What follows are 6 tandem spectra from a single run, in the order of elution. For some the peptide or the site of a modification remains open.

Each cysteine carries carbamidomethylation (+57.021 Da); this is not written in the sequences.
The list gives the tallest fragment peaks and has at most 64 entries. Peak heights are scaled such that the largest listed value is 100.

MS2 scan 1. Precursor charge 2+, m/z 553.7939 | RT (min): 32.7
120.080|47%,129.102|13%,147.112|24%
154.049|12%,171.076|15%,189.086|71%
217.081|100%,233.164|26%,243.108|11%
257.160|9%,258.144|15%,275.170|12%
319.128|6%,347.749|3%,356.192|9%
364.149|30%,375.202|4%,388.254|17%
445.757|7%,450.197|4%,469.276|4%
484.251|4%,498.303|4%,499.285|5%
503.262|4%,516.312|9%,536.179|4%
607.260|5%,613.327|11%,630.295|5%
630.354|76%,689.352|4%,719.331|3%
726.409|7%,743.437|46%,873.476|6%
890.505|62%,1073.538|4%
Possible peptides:
#1 SEFLNQLQK	confident, 99%
Mods: none | Bond coverage: 7 of 8 | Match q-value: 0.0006 | Species: Mycolicibacterium smegmatis | Measured neutral mass: 1105.573 Da
Fragment assignments: 147.112 [y1 +K], 275.170 [y2 +Q], 388.254 [y3 +L], 516.312 [y4 +Q], 630.354 [y5 +N], 743.437 [y6 +L], 890.505 [y7 +F], 445.757 [y7²⁺], 217.081 [b2 +SE], 364.149 [b3 +F], 719.331 [b6 +LNQ], 129.102 [y1-H2O], 257.160 [y2-H2O], 258.144 [y2-NH3], 498.303 [y4-H2O], 499.285 [y4-NH3], 613.327 [y5-NH3], 726.409 [y6-NH3], 873.476 [y7-NH3], 189.086 [a2], 243.108 [int(NQ)], 356.192 [int(LNQ)], 375.202 [int(FLN)], 469.276 [int(LNQL)], 484.251 [int(NQLQ)], 503.262 [int(FLNQ)], 120.080 [imm F]

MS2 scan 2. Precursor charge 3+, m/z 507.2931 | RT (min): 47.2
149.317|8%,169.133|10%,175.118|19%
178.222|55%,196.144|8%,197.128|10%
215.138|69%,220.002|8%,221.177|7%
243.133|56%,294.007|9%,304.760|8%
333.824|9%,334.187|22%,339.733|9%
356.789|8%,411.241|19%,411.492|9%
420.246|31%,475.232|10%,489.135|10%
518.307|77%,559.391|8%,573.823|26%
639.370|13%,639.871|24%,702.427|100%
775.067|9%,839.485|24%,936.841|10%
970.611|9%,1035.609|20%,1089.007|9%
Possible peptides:
#1 IELEPVHPFVALR	fairly confident, 90%
Mods: none | Bond coverage: 5 of 12 | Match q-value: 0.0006 | Species: Mycolicibacterium smegmatis | Measured neutral mass: 1518.857 Da
Fragment assignments: 175.118 [y1 +R], 702.427 [y6], 839.485 [y7 +H], 420.246 [y7²⁺], 1035.609 [y9 +PV], 518.307 [y9²⁺], 639.370 [y11²⁺ +LE], 243.133 [b2 +IE], 573.823 [y10-H2O²⁺], 215.138 [a2], 169.133 [int(PV-CO)], 197.128 [int(PV)], 334.187 [int(PVH)]

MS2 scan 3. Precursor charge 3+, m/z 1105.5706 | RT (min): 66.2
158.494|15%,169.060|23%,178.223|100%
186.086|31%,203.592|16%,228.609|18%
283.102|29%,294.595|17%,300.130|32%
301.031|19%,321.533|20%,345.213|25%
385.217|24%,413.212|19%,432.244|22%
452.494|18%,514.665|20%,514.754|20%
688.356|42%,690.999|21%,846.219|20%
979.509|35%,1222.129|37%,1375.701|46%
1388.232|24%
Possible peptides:
#1 GQNLEFALGYSHPVLIEAPEGITFAVESPTK	tentative, 60%
#2 something unlisted	tentative, 40%
Measured neutral mass: 3313.690 Da
Fragment assignments: 345.213 [y3 +PTK], 432.244 [y4 +S], 979.509 [y9], 1375.701 [y13], 688.356 [y13²⁺], 186.086 [b2 +GQ], 300.130 [b3 +N], 413.212 [b4 +L], 169.060 [b2-NH3], 283.102 [b3-NH3], 385.217 [a4]

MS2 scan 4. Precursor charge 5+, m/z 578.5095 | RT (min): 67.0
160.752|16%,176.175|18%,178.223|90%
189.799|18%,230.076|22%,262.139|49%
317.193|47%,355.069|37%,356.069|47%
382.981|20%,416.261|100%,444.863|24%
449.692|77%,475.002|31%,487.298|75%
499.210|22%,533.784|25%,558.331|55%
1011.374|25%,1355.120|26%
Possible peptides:
#1 GGDLGGLHAGALASAADVDKVIDGAVAAVAAR	tentative, 60%
#2 something unlisted	tentative, 40%
Measured neutral mass: 2887.511 Da
Fragment assignments: 317.193 [y3 +AAR], 416.261 [y4 +V], 487.298 [y5 +A], 558.331 [y6 +A], 230.076 [b3 +GGD]

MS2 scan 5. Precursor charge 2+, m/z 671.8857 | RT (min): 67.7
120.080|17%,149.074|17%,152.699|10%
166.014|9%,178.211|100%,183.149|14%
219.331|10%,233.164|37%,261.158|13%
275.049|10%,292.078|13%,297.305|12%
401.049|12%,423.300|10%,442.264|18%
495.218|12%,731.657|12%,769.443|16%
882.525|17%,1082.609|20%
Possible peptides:
#1 FLAELLDVPTPK	fairly confident, 90%
Mods: none | Bond coverage: 4 of 11 | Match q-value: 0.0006 | Species: Mycolicibacterium smegmatis | Measured neutral mass: 1341.757 Da
Fragment assignments: 442.264 [y4], 769.443 [y7 +LDV], 882.525 [y8 +L], 1082.609 [y10 +AE], 261.158 [b2 +FL], 233.164 [a2], 120.080 [imm F]

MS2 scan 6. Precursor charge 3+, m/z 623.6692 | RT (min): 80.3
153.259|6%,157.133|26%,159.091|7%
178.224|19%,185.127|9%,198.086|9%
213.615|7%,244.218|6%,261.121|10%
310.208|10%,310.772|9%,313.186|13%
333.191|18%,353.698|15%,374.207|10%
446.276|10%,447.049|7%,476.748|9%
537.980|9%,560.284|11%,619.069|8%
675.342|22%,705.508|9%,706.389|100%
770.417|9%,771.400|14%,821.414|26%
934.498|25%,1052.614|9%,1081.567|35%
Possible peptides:
#1 AIQFNTLFLDPYLWK	confident, 99%
Mods: none | Bond coverage: 9 of 14 | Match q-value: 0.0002 | Species: Mycolicibacterium smegmatis | Measured neutral mass: 1867.986 Da
Fragment assignments: 333.191 [y2 +WK], 446.276 [y3 +L], 706.389 [y5 +PY], 353.698 [y5²⁺], 821.414 [y6 +D], 934.498 [y7 +L], 1081.567 [y8 +F], 185.127 [b2 +AI], 313.186 [b3 +Q], 675.342 [b6 +FNT], 770.417 [b7-H2O], 771.400 [b7-NH3], 157.133 [a2], 261.121 [int(PY)], 374.207 [int(PYL)], 560.284 [int(PYLW)], 159.091 [imm W]

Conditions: The origin of the sample is Mycolicibacterium smegmatis. Recorded for this sample: material: cells; genotype: CarD-FLAG; treatment: anhydrotetracycline induction; dose: 1 ng/mL anhydrotetracycline; time: exponential phase (6 h); medium: Middlebrook 7H9 with 0.2% glycerol and 0.05% Tween 80; extract: anti-FLAG immunoprecipitation eluate. Protease: trypsin. Instrument used: Orbitrap Fusion Lumos. Fragmentation used: HCD.